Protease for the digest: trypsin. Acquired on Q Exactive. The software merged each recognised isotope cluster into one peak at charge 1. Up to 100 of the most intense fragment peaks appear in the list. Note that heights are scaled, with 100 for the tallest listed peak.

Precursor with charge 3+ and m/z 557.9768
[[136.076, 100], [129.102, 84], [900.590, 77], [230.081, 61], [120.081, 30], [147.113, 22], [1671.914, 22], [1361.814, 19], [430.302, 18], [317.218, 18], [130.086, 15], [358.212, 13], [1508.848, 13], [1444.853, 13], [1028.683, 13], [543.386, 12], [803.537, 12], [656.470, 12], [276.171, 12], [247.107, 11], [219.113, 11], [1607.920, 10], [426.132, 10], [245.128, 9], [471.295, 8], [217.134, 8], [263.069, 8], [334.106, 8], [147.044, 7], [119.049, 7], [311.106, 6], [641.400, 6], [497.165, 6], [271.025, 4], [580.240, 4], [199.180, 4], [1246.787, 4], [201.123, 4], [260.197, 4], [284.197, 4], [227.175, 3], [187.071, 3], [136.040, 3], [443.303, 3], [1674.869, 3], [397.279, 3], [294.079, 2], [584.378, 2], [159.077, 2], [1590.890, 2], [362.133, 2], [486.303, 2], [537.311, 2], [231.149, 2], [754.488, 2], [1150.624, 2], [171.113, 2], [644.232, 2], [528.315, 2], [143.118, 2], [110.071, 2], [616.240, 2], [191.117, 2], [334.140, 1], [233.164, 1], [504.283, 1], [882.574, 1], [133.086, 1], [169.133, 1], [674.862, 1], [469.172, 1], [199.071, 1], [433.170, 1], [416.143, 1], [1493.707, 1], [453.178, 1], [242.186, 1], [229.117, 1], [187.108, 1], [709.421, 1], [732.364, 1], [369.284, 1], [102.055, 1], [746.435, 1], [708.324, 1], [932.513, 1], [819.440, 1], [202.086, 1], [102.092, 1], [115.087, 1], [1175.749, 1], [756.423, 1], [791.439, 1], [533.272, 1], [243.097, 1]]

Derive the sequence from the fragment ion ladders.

Precursor m/z = 557.9768, charge = 3+, neutral mass = 1670.909 Da.

Reading from the C-terminal end, the y series starts at water plus a proton (19.018):
y1 147.113: +128.095 = K
y2 260.197: +113.084 = L/I
y3 317.218: +57.021 = G
y4 430.302: +113.084 = L/I
y5 543.386: +113.084 = L/I
y6 656.470: +113.084 = L/I
y7 803.537: +147.067 = F
y8 900.590: +97.053 = P
y9 1028.683: +128.093 = K
y10 1175.749: +147.066 = F
y11 1246.787: +71.038 = A
y12 1361.814: +115.027 = D
y13 1508.848: +147.034 = M(+15.99)
Taking the last y ion from MH+ leaves 163.07 = Y

Start at 1.007 (a proton) and follow the b series from the N-terminus:
b2 311.106: +310.099 = maybe M(+15.99) + Y; order not shown
b3 426.132: +115.026 = D
b4 497.165: +71.033 = A
b5 644.232: +147.067 = F

YM[Oxidation]DAFKPFLIIGLK matches; calculated mass 1670.911 Da. Caveat: nothing in these steps tells L from I.

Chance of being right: 99%
Fragment matches:
| m/z | ion |
|---|---|
| 120.081 | imm. F |
| 129.102 | y1-H2O |
| 130.086 | y1-NH3 |
| 136.076 | imm. Y |
| 143.118 | int IG-CO |
| 147.113 | y1 |
| 159.077 | int DA-CO |
| 171.113 | int IG |
| 187.071 | int DA |
| 191.117 | int AF-CO |
| 199.180 | int LI-CO |
| 217.134 | int PF-CO |
| 219.113 | int AF |
| 227.175 | int LI |
| 242.186 | y2-H2O |
| 245.128 | int PF |
| 247.107 | b2-CH4SO |
| 260.197 | y2 |
| 263.069 | int M[Oxidation]D |
| 276.171 | int FK |
| 284.197 | int IIG |
| 311.106 | b2 |
| 317.218 | y3 |
| 334.106 | int M[Oxidation]DA |
| 334.140 | int DAF |
| 358.212 | int PFL |
| 362.133 | b3-CH4SO |
| 397.279 | int LIIG |
| 426.132 | b3 |
| 430.302 | y4 |
| 433.170 | b4-CH4SO |
| 469.172 | a4 |
| 471.295 | int PFLI |
| 486.303 | int KPFL |
| 497.165 | b4 |
| 543.386 | y5 |
| 580.240 | b5-CH4SO |
| 584.378 | int PFLII |
| 616.240 | a5 |
| 641.400 | int PFLIIG |
| 644.232 | b5 |
| 656.470 | y6 |
| 803.537 | y7 |
| 900.590 | y8 |
| 1028.683 | y9 |
| 1175.749 | y10 |
| 1246.787 | y11 |
| 1361.814 | y12 |
| 1444.853 | y13-CH4SO |
| 1508.848 | y13 |
| 1671.914 | parent |